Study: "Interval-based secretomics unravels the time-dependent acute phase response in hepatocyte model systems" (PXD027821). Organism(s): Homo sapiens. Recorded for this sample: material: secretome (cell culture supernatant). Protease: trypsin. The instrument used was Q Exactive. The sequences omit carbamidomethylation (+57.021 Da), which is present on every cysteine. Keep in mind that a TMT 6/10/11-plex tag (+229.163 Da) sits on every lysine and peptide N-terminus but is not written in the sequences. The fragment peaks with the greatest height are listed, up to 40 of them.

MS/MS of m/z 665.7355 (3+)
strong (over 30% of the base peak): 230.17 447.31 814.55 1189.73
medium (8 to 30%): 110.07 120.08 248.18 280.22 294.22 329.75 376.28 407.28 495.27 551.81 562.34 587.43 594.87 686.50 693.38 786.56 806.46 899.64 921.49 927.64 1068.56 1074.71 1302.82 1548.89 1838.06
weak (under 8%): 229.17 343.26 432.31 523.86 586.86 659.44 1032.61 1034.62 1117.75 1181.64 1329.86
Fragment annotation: 376.28 = y1; 447.31 = y2; 562.34 = y3; 693.38 = y4; 806.46 = y5; 921.49 = y6; 1068.56 = y7; 1181.64 = y8; 587.43 = b1; 294.22 = b1++; 686.50 = b2; 814.55 = b3; 927.64 = b4; 1074.71 = b5; 1189.73 = b6; 1302.82 = b7; 1548.89 = b9; 586.86 = b6-NH3++; 786.56 = a3; 899.64 = a4; 120.08 = imm(F); 230.17 = intact tag
Match: KVQIFDLMDAK
How sure: 0.99
Error: +0.2 ppm
Bonds covered: 10 of 10
Protein's organism: Homo sapiens
Measured neutral mass: 1994.185 Da
Residues the ladder does not order: none